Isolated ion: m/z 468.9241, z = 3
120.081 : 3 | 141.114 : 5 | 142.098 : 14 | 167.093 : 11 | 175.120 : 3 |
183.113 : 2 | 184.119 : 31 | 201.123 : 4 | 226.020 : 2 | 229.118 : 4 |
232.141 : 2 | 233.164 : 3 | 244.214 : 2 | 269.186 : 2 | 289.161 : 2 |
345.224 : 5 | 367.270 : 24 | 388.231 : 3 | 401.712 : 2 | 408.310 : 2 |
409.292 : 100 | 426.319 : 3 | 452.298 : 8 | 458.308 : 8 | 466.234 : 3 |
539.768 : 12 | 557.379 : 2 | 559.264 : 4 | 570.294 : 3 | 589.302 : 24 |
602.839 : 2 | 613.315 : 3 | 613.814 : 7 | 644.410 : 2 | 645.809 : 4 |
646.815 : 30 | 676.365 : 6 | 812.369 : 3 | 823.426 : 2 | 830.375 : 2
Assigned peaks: {"175.120": "y1+", "232.141": "y2+", "345.224": "y3+", "458.308": "y4+", "557.379": "y5+", "559.264": "b5-H2O+", "602.839": "y11++", "644.410": "y6+", "830.375": "b8-H2O+"}
Matches:
1) EAGRYPSSVLLGR, probability 90%
Modifications: none
Chemical formula: C61H101N19O19
Monoisotopic mass: 1403.7521 Da
Explained intensity: 9%
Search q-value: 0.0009
Species: Mus musculus
Observed mass: 1403.750 Da
Order taken from the database: E1-A2, G3-S7

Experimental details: Species sampled: Mus musculus. Sample conditions: material: brain; time: adult; extract: 80S ribosome (monosome) proteins. The digesting enzyme was trypsin. Instrument: Orbitrap Fusion Lumos, HCD.